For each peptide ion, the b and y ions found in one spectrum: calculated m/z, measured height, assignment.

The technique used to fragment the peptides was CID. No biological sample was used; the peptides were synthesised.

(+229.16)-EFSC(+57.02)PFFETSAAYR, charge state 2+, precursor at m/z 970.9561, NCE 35
  338.182/20 [y2]
  359.213/310 [b1]
  409.219/40 [y3]
  472.727/10 [y8²⁺]
  480.257/40 [y4]
  506.281/240 [b2]
  546.261/30 [y9²⁺]
  567.289/60 [y5]
  593.313/290 [b3]
  594.788/30 [y10²⁺]
  668.336/420 [y6]
  674.803/20 [y11²⁺]
  718.319/230 [y12²⁺]
  753.344/619 [b4]
  791.853/10 [y13²⁺]
  797.379/210 [y7]
  850.397/60 [b5]
  944.447/260 [y8]
  997.465/250 [b6]
  1091.516/150 [y9]
  1144.533/280 [b7]
  1188.568/999 [y10]
  1273.576/380 [b8]
  1348.599/330 [y11]
  1374.624/90 [b9]
  1435.631/410 [y12]
  1461.656/40 [b10]
  1532.693/70 [b11]
  1582.699/509 [y13]
  1603.730/110 [b12]
  1766.793/170 [b13]

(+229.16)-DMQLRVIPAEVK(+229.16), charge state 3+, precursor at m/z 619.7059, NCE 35
  188.642/10 [y1²⁺]
  345.197/190 [b1]
  376.276/270 [y1]
  386.742/100 [y5²⁺]
  437.244/549 [b5²⁺]
  443.284/30 [y6²⁺]
  475.344/370 [y2]
  476.238/150 [b2]
  486.779/250 [b6²⁺]
  492.818/20 [y7²⁺]
  543.321/430 [b7²⁺]
  570.869/50 [y8²⁺]
  591.847/90 [b8²⁺]
  604.387/470 [y3]
  627.411/120 [y9²⁺]
  675.424/150 [y4]
  691.887/739 [b10²⁺]
  717.380/110 [b4]
  741.421/200 [b11²⁺]
  756.960/999 [y11²⁺]
  772.477/999 [y5]
  873.481/20 [b5]
  885.561/110 [y6]
  972.550/40 [b6]
  984.629/100 [y7]
  1085.634/160 [b7]
  1253.814/20 [y9]
  1382.766/40 [b10]
  1481.835/20 [b11]

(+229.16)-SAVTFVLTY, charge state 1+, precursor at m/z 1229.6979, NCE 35
  388.239/40 [b2]
  487.308/130 [b3]
  588.355/170 [b4]
  735.424/460 [b5]
  834.492/979 [b6]
  947.576/999 [b7]
  1048.624/859 [b8]

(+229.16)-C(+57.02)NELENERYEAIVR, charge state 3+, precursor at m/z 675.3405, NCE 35
  229.658/154 [y4²⁺]
  375.711/230 [y6²⁺]
  453.761/307 [y7²⁺]
  458.309/307 [y4]
  504.244/154 [b2]
  518.283/154 [y8²⁺]
  575.304/692 [y9²⁺]
  587.351/230 [y5]
  633.286/538 [b3]
  637.803/230 [b8²⁺]
  639.826/230 [y10²⁺]
  696.367/538 [y11²⁺]
  719.335/77 [b9²⁺]
  746.370/230 [b4]
  750.414/384 [y6]
  783.856/538 [b10²⁺]
  817.910/384 [y13²⁺]
  819.375/922 [b11²⁺]
  875.413/999 [b5]
  925.451/922 [b13²⁺]
  1118.499/154 [b7]

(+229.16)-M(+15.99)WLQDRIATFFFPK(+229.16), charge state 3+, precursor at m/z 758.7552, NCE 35
  376.276/500 [y1]
  377.206/166 [b1]
  473.328/666 [y2]
  538.281/166 [b6²⁺]
  620.397/333 [y3]
  630.342/166 [b8²⁺]
  676.369/166 [b3]
  678.406/999 [y9²⁺]
  680.866/166 [b9²⁺]
  735.919/500 [y10²⁺]
  827.934/333 [b11²⁺]
  856.490/166 [y12²⁺]
  901.469/333 [b12²⁺]
  919.455/166 [b5]
  949.530/333 [y13²⁺]
  1015.581/166 [y6]
  1360.724/166 [b9]

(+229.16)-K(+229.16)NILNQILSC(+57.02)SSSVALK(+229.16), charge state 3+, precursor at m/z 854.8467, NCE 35
  351.239/10 [b2²⁺]
  376.276/300 [y1]
  407.781/40 [b3²⁺]
  464.323/60 [b4²⁺]
  489.360/280 [y2]
  521.345/140 [b5²⁺]
  540.800/20 [y8²⁺]
  560.397/619 [y3]
  584.316/20 [y9²⁺]
  585.374/769 [b6²⁺]
  587.428/40 [b1]
  640.858/30 [y10²⁺]
  641.916/999 [b7²⁺]
  659.465/260 [y4]
  697.400/70 [y11²⁺]
  698.458/659 [b8²⁺]
  701.471/40 [b2]
  741.974/500 [b9²⁺]
  746.497/310 [y5]
  761.429/30 [y12²⁺]
  814.555/120 [b3]
  818.451/80 [y13²⁺]
  821.989/280 [b10²⁺]
  833.529/509 [y6]
  865.505/110 [b11²⁺]
  909.021/290 [b12²⁺]
  920.561/300 [y7]
  927.639/80 [b4]
  952.537/340 [b13²⁺]
  988.556/40 [y16²⁺]
  1002.072/400 [b14²⁺]
  1037.590/679 [b15²⁺]
  1041.682/60 [b5]
  1080.592/240 [y8]
  1094.132/340 [b16²⁺]
  1167.624/410 [y9]
  1169.741/110 [b6]
  1280.708/260 [y10]
  1282.825/120 [b7]
  1393.792/40 [y11]
  1395.909/70 [b8]
  1482.941/20 [b9]
  1635.894/20 [y13]

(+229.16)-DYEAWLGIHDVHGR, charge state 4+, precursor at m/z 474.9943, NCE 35
  185.103/20 [y3²⁺]
  232.140/30 [y2]
  234.638/140 [y4²⁺]
  297.491/20 [y8³⁺]
  335.186/160 [y9³⁺]
  345.197/10 [b1]
  360.680/100 [y6²⁺]
  369.199/30 [y3]
  397.212/300 [y10³⁺]
  417.222/80 [y7²⁺]
  420.891/160 [y11³⁺]
  445.733/999 [y8²⁺]
  463.906/50 [y12³⁺]
  502.275/509 [y9²⁺]
  508.260/100 [b2]
  555.946/10 [b12³⁺]
  583.295/20 [y5]
  595.315/460 [y10²⁺]
  630.833/110 [y11²⁺]
  637.303/220 [b3]
  708.340/380 [b4]
  715.351/210 [b10²⁺]
  894.419/190 [b5]

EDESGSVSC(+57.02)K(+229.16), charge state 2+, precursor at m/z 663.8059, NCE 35
  245.077/10 [b2]
  374.119/30 [b3]
  376.276/190 [y1]
  405.223/10 [y5²⁺]
  433.734/10 [y6²⁺]
  461.151/20 [b4]
  477.250/50 [y7²⁺]
  518.173/20 [b5]
  536.306/280 [y2]
  541.771/80 [y8²⁺]
  599.285/20 [y9²⁺]
  605.205/70 [b6]
  623.338/999 [y3]
  704.273/110 [b7]
  722.407/220 [y4]
  791.305/60 [b8]
  809.439/90 [y5]
  866.460/120 [y6]
  951.336/20 [b9]
  953.492/90 [y7]

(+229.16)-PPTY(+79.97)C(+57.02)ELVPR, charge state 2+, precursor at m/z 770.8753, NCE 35
  272.172/669 [y2]
  371.240/250 [y3]
  484.324/450 [y4]
  525.323/30 [b3]
  607.767/40 [y9²⁺]
  613.367/50 [y5]
  928.384/40 [b5]
  1016.427/30 [y7]
  1057.426/420 [b6]
  1117.475/40 [y8]
  1170.510/380 [b7]
  1214.528/250 [y9]
  1269.579/999 [b8]
  1366.632/100 [b9]

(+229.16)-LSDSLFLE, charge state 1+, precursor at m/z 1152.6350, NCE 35
  343.254/30 [b1]
  430.286/30 [b2]
  545.313/460 [b3]
  632.345/220 [b4]
  745.429/460 [b5]
  810.388/20 [y7]
  892.498/999 [b6]
  1005.582/909 [b7]

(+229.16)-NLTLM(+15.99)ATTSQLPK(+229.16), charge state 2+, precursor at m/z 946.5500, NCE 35
  376.276/143 [y1]
  457.297/71 [b2]
  473.328/999 [y2]
  558.345/143 [b3]
  586.413/143 [y3]
  671.429/214 [b4]
  801.503/214 [y5]
  818.464/143 [b5]
  889.501/143 [b6]
  902.551/214 [y6]
  990.549/71 [b7]
  1003.599/143 [y7]
  1074.636/214 [y8]
  1221.671/71 [y9]
  1306.687/143 [b10]
  1419.771/428 [b11]

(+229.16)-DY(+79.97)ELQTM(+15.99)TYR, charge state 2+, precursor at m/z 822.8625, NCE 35
  338.182/170 [y2]
  344.160/30 [y5²⁺]
  345.197/340 [b1]
  439.230/250 [y3]
  586.265/140 [y4]
  588.227/140 [b2]
  687.313/360 [y5]
  717.269/669 [b3]
  815.372/70 [y6]
  830.353/509 [b4]
  928.456/290 [y7]
  958.412/999 [b5]
  1057.498/60 [y8]
  1059.460/160 [b6]
  1206.495/90 [b7]
  1300.528/210 [y9]
  1307.543/30 [b8]
  1470.606/80 [b9]